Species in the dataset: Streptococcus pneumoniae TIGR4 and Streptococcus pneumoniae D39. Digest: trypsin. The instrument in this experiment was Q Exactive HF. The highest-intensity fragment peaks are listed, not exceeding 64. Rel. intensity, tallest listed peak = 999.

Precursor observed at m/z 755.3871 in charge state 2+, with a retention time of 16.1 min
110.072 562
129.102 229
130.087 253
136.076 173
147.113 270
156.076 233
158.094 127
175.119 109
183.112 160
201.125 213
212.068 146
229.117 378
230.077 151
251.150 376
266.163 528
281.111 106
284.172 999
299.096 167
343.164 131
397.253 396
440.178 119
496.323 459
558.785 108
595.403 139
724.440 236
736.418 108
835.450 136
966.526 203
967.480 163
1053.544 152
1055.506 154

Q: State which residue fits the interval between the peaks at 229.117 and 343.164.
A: Spacing 114.047 -> asparagine (N), residue mass 114.043.

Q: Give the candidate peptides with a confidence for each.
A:
#1 LDNNSNQEVVIHK 99%

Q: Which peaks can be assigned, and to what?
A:
110.07  immonium H
129.10  y1-18
130.09  y1-17
147.11  y1
201.13  a2
229.12  b2
230.08  int. DN
251.15  int. IH
266.16  y2-18
284.17  y2
343.16  b3
397.25  y3
440.18  b4-17
496.32  y4
595.40  y5
724.44  y6
966.53  y8

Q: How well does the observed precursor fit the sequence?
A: The theoretical value, m/z 755.3864, yields a relative error of +0.9 ppm.

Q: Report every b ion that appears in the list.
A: b2 and b3.

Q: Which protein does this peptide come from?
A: Alpha-galactosidase (aga, A0A0H2ZLX3, Streptococcus pneumoniae), residues 159 to 171.

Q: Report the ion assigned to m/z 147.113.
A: The peak at m/z 147.113 comes from y1, that is, the last residue (K), charge 1+.